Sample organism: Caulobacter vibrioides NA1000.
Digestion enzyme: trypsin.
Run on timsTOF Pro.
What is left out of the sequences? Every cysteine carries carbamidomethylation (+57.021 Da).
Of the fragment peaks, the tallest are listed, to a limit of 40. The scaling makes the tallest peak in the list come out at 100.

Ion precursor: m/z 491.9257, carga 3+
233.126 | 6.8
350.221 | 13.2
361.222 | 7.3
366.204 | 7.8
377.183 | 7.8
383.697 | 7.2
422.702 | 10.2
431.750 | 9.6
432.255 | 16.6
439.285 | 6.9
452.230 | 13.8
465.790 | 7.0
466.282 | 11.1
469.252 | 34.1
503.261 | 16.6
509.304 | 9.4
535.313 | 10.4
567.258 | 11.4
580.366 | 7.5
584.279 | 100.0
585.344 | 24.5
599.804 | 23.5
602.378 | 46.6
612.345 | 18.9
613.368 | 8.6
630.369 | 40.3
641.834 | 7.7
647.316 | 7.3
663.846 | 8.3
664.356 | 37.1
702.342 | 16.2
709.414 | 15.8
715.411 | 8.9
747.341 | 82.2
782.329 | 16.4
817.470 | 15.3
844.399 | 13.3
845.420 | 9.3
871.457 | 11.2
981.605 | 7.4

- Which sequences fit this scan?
  - FKRPTPYDFFR	99%

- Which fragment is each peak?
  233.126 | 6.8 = unassigned
350.221 | 13.2 = unassigned
361.222 | 7.3 = unassigned
366.204 | 7.8 = unassigned
377.183 | 7.8 = unassigned
383.697 | 7.2 = unassigned
422.702 | 10.2 = y6++
431.750 | 9.6 = unassigned
432.255 | 16.6 = unassigned
439.285 | 6.9 = unassigned
452.230 | 13.8 = y3-NH3
465.790 | 7.0 = unassigned
466.282 | 11.1 = unassigned
469.252 | 34.1 = y3
503.261 | 16.6 = b8++
509.304 | 9.4 = unassigned
535.313 | 10.4 = unassigned
567.258 | 11.4 = y4-NH3
580.366 | 7.5 = unassigned
584.279 | 100.0 = y4
585.344 | 24.5 = unassigned
599.804 | 23.5 = y9++
602.378 | 46.6 = a5
612.345 | 18.9 = unassigned
613.368 | 8.6 = unassigned
630.369 | 40.3 = b5
641.834 | 7.7 = unassigned
647.316 | 7.3 = unassigned
663.846 | 8.3 = y10++
664.356 | 37.1 = unassigned
702.342 | 16.2 = unassigned
709.414 | 15.8 = b6-H2O
715.411 | 8.9 = unassigned
747.341 | 82.2 = y5
782.329 | 16.4 = unassigned
817.470 | 15.3 = unassigned
844.399 | 13.3 = y6
845.420 | 9.3 = unassigned
871.457 | 11.2 = unassigned
981.605 | 7.4 = unassigned

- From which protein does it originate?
  Membrane alanine aminopeptidase (CCNA_01202, A0A0H3C5Y0), residues 558 to 568.